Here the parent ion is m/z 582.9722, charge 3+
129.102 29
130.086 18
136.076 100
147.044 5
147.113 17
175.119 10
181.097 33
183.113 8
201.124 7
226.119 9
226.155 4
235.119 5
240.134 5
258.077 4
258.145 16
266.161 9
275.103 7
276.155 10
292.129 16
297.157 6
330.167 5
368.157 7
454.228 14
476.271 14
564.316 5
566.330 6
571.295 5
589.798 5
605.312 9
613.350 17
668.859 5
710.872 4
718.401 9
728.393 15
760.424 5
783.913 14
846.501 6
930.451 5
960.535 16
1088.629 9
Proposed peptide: YQTEHKNKLESLEK
Certainty: confident
Competing matches: none
Modified residues: none | Bond coverage: 10 of 13 | Protein match: BAR/IMD domain-containing adapter protein 2-like 1 (BAIAP2L1, Q9UHR4) | Species: Homo sapiens | Observed mass: 1745.895 Da
Peaks accounted for:
m/z 129.102: y1-H2O
m/z 130.086: y1-NH3
m/z 136.076: imm Y
m/z 147.113: y1
m/z 183.113: internal SL-H2O
m/z 201.124: internal SL
m/z 258.145: y2-H2O
m/z 266.161: internal HK
m/z 275.103: b2-NH3
m/z 276.155: y2
m/z 292.129: b2
m/z 330.167: internal LES
m/z 368.157: internal TEH
m/z 476.271: y4
m/z 605.312: y5
m/z 613.350: y10++
m/z 668.859: y11-H2O++
m/z 718.401: y6
m/z 728.393: y12++
m/z 783.913: y13-NH3++
m/z 846.501: y7
m/z 960.535: y8
m/z 1088.629: y9

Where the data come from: The material is from Homo sapiens. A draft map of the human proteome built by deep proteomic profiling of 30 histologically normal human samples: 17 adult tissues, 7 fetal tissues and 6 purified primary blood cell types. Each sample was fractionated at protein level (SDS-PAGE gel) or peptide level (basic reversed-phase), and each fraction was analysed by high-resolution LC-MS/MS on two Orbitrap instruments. Experimental condition: clinical group: histologically normal; time: fetal; material: ovary; extract: basic reversed-phase peptide fractionation; method: basic reversed-phase fractionation, LTQ Orbitrap Elite; fraction: 20. Digested with trypsin. Fragmented using HCD.